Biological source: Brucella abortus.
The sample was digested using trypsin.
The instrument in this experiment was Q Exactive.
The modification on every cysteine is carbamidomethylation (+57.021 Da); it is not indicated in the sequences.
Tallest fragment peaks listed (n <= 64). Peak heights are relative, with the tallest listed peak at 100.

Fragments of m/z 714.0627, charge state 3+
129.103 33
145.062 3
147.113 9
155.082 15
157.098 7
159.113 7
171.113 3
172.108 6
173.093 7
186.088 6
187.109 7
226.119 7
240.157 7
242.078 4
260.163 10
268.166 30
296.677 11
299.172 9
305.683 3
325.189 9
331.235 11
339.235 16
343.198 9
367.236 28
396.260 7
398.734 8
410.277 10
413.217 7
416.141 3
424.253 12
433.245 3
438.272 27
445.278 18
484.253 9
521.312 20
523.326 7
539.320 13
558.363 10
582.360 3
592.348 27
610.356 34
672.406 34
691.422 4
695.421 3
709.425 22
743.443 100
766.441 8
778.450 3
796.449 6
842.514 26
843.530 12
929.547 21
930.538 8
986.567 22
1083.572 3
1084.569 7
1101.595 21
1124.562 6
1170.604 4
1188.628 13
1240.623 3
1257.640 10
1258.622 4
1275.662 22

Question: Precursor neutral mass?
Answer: A neutral mass of 2139.166 Da follows from (m/z − 1.00728) × 3.

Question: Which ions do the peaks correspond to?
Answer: 743.443 y7, 672.406 y6, 129.103 a2, 268.166 int PGL, 367.236 int VPGL, 438.272 int PGLVA, 842.514 y8, 986.567 y10, 1275.662 y13, 929.547 y9, 1101.595 y11, 445.278 y4, 155.082 int PG, 1188.628 y12, 539.320 int PGLVAT, 424.253 b5, 331.235 y3, 558.363 y5, 1257.640 y13-18, 343.198 int VATA, 147.113 y1, 299.172 int ANI, 413.217 int ANIN, 187.109 int VS, 157.098 b2, 523.326 b6, 159.113 int VS-28, 1084.569 y11-17, 173.093 int AT, 396.260 a5, 186.088 int AN, 1258.622 y13-17, 171.113 int GL, 145.062 int GS

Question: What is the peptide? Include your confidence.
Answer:
1. GVPGLVATAVSSN(deam)GSVANINAIK (prob. 98%)

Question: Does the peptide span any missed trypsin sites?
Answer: No, none.

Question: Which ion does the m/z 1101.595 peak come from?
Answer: m/z 1101.595, ion y11, the last 11 residues (NGSVANINAIK), charge 1+.

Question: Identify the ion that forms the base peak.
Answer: The ion y7 gives the peak at m/z 743.443; it corresponds to the last 7 residues (ANINAIK), charge 1+.